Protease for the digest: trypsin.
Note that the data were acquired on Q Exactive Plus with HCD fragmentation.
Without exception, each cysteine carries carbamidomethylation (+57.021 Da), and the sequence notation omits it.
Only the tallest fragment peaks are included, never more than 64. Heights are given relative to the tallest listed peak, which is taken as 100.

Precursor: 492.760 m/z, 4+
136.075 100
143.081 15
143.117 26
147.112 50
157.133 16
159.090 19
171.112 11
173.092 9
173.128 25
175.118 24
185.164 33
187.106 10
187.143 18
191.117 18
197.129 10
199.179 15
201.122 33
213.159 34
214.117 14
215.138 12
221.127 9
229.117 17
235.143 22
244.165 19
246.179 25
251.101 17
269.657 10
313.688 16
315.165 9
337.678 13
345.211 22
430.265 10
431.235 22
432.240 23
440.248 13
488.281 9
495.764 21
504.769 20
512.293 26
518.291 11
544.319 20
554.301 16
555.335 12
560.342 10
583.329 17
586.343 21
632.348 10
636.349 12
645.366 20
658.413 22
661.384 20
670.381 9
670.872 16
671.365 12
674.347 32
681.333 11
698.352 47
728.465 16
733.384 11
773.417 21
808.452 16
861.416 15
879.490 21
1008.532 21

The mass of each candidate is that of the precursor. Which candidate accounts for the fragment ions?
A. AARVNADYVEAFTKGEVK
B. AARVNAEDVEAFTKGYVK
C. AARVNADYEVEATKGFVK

A
Compare the matched b and y ions: 16 for A, 5 for B and 11 for C.

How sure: very high, 99%
Peak identities:
ion	m/z
imm(Y)	136.075
y1	147.112
b7	698.352
int. VE-28	201.122
b5	512.293
y2	246.179
y4	432.240
y9	1008.532
y8	879.490
y9-18^2	495.764
y6	661.384
y9^2	504.769
b4-17^2	191.117
b6	583.329
int. VE	229.117
y7	808.452
y10^2	554.301
b2	143.081
b8	861.416
int. VN	214.117
y8^2	440.248
a6	555.335
b7-17	681.333
y5	560.342
int. KGE	315.165